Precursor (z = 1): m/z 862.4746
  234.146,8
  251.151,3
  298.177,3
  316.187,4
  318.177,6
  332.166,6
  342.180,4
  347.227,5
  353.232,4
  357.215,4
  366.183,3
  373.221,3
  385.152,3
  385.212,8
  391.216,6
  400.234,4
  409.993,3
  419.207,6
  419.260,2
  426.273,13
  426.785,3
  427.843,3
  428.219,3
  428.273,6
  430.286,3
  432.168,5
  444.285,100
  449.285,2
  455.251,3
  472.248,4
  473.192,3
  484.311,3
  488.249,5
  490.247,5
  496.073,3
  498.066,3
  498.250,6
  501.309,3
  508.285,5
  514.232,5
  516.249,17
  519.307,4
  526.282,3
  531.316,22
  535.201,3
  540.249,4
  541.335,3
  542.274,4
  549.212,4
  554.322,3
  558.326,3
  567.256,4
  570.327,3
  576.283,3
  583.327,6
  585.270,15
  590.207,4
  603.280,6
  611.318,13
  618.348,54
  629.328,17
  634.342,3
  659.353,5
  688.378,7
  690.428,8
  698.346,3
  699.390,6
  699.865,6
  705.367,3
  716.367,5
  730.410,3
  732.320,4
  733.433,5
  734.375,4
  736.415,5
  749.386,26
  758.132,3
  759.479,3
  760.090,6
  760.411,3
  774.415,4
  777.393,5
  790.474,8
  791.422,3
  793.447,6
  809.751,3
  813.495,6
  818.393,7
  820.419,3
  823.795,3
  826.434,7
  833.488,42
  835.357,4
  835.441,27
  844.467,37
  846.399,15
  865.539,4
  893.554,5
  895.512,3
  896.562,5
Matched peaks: 234.146 -> y2+ +SK, 347.227 -> y3+ +L, 444.285 -> y4+ +P, 531.316 -> y5+ +S, 618.348 -> y6+ +S, 749.386 -> y7+ +M, 332.166 -> b3+ +IMS, 516.249 -> b5+ +SP, 629.328 -> b6+ +L, 716.367 -> b7+ +S, 426.273 -> y4-H2O+, 498.250 -> b5-H2O+, 611.318 -> b6-H2O+, 698.346 -> b7-H2O+, 488.249 -> a5+, 688.378 -> a7+, 844.467 -> prec-H2O+, 298.177 -> int SPL, 385.212 -> int SSPL
Ranked matches:
1) IMSSPLSK (very high)
Mods: none
Error: +5.0 ppm
Matched intensity: 46%
Bond coverage: 7 of 7
Observed mass: 861.467 Da
Order taken from the database: none

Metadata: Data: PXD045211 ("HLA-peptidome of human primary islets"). The sample was taken from Homo sapiens. Recorded for this sample: material: pancreatic islets; clinical group: non-diabetic donor; treatment: none (untreated); extract: HLA class I-bound peptides (W6/32 immunoprecipitation). The samples were not digested with a protease. Source instrument: timsTOF SCP.